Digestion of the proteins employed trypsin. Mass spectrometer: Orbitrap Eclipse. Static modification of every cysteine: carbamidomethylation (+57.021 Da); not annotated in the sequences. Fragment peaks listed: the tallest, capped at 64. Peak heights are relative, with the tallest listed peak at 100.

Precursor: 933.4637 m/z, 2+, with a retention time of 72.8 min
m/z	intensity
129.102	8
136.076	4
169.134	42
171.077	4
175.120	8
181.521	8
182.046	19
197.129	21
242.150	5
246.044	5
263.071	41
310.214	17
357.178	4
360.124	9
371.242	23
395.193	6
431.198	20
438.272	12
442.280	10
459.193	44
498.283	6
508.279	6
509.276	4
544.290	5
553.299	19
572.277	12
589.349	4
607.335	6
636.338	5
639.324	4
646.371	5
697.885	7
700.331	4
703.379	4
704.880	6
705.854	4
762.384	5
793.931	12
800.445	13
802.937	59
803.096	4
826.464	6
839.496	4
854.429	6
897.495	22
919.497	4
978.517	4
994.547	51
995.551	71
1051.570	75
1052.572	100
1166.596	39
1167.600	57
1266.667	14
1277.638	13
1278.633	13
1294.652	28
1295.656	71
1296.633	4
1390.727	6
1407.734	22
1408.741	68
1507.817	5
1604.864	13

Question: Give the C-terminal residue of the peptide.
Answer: R, that is, arginine.

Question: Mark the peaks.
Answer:
175.120: y1
263.071: b2
310.214: int. PVL
357.178: int. LQD
360.124: b3
371.242: y3
395.193: b4-CH4SO
431.198: a4
438.272: int. PVLQ
442.280: y4
459.193: b4
508.279: b5-CH4SO
553.299: int. PVLQD
572.277: b5
589.349: y5
636.338: b6-CH4SO
639.324: y13-NH3²⁺
646.371: y6
700.331: b6
793.931: y16-NH3²⁺
800.445: y8
897.495: y9
994.547: y10
1051.570: y11
1166.596: y12
1277.638: y13-NH3
1278.633: y13-NH3 13C
1294.652: y13
1390.727: y14-NH3
1407.734: y14

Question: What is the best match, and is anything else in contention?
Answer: DM(ox)PVLQDGPPPGGFAPVR
Estimated probability: 99%